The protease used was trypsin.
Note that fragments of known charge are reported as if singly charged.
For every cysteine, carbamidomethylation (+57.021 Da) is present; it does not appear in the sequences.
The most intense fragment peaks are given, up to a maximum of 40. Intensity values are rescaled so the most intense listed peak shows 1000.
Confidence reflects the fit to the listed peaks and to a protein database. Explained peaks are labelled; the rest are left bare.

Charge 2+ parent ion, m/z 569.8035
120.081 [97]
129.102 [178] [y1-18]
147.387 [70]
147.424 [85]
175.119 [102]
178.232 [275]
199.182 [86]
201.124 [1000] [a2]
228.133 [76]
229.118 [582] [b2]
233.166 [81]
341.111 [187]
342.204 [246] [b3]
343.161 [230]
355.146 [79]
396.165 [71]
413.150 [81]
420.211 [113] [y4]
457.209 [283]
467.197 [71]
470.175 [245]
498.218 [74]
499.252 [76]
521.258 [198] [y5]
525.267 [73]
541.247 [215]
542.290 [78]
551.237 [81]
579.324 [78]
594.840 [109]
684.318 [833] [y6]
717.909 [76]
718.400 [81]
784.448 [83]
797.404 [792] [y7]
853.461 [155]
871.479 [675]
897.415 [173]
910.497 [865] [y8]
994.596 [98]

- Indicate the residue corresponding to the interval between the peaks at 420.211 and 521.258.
  They sit 101.047 apart, and that matches threonine (T) (residue mass 101.048).

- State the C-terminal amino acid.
  It is lysine (K).

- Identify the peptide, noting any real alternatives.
  DILLYTGSEK
ID confidence: 99%

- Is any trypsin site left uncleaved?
  It has none.

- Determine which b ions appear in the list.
  b2 and b3.

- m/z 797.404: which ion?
  The peak at m/z 797.404 is y7: the last 7 residues (LYTGSEK), charge 1+.